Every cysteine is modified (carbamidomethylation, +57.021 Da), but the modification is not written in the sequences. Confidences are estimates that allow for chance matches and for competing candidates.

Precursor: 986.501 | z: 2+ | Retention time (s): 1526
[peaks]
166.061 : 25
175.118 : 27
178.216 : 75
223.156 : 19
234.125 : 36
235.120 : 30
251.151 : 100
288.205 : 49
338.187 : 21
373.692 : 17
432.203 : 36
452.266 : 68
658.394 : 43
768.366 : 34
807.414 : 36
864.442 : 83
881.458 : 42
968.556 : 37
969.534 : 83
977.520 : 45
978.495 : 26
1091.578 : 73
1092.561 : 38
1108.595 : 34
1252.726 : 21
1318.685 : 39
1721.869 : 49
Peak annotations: 251.151 b_2, 864.442 y_9, 1091.578 y_11, 452.266 y_4, 1721.869 y_17, 977.520 y_10, 881.458 b_8, 1318.685 y_13, 807.414 y_8, 1108.595 b_10, 768.366 b_7, 235.120 PH internal, 338.187 b_3, 223.156 a_2
Candidate peptides:
1. LHSTSQNINLGPSGNPHAK, probability 99%
Formula: C83H134N28O28
Intensity explained: 57%
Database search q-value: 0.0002
Protein's organism: Homo sapiens

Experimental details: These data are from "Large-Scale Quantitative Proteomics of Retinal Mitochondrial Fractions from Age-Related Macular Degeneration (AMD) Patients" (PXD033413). The sample derives from Homo sapiens. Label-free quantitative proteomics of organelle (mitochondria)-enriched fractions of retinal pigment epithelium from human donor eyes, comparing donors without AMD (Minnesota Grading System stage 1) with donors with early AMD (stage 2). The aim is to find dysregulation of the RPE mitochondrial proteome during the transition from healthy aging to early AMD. Sample conditions: material: retinal pigment epithelium, organelle-enriched fraction; clinical group: early AMD (Minnesota Grading System stage 2). Digestion enzyme: trypsin. Instrument | Orbitrap Fusion Lumos.